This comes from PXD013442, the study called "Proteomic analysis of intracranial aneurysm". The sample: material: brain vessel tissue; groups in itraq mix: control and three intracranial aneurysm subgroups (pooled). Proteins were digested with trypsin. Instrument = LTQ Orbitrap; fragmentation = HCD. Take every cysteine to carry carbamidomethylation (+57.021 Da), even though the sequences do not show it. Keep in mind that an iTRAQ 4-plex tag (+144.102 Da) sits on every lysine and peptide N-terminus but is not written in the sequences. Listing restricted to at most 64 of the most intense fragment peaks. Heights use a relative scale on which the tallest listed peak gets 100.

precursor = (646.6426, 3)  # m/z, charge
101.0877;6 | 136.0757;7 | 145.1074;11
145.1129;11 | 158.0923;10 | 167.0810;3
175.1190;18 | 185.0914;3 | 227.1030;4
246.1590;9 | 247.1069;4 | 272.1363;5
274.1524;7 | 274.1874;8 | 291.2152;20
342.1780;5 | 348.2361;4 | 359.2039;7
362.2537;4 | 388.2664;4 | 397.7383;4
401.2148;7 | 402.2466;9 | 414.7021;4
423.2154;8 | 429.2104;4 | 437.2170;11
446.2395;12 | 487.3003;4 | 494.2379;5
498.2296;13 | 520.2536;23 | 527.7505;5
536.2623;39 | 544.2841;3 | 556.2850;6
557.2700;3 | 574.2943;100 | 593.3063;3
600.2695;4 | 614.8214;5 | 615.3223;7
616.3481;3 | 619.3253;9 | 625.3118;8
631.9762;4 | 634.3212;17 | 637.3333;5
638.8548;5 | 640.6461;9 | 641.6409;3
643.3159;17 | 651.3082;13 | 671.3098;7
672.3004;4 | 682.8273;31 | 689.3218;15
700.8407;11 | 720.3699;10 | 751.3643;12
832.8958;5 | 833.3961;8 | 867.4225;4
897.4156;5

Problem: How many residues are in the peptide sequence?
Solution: 16 residues.

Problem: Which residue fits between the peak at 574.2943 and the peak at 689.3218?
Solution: The match is aspartate (D): gap 115.0275, residue mass 115.0269.

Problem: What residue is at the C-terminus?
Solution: Arginine, symbol R.

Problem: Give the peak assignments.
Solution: 175.1190 -> y1 +R, 359.2039 -> y3 +PS, 446.2395 -> y4 +S, 574.2943 -> y6 +GA, 689.3218 -> y7 +D, 423.2154 -> y8++ +R, 536.2623 -> y10++ +PE, 651.3082 -> y12++ +TE, 700.8407 -> y13++ +V, 751.3643 -> y14++ +T, 832.8958 -> y15++ +Y, 274.1524 -> b1 +E, 437.2170 -> b2 +Y, 637.3333 -> b4 +TV, 867.4225 -> b6 +TE, 625.3118 -> b9++ +PER, 682.8273 -> b10++ +D, 158.0923 -> y1-NH3, 342.1780 -> y3-NH3, 429.2104 -> y4-NH3, 556.2850 -> y6-H2O, 557.2700 -> y6-NH3, 671.3098 -> y7-H2O, 672.3004 -> y7-NH3, 414.7021 -> y8-NH3++, 527.7505 -> y10-NH3++, 520.2536 -> b3-H2O, 619.3253 -> b4-H2O, 720.3699 -> b5-H2O, 246.1590 -> a1, 640.6461 -> precursor-H2O+++, 167.0810 -> int(SP-H2O), 185.0914 -> int(SP), 227.1030 -> int(EP), 272.1363 -> int(RD), 498.2296 -> int(PERD), 136.0757 -> Imm-Y, 833.3961 -> y15++ M+1

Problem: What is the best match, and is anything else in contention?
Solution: EYTVTEPERDGASPSR
Confidence in the match: confident

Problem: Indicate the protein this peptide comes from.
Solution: Nidogen-1 (NID1, P14543), residues 588 to 603.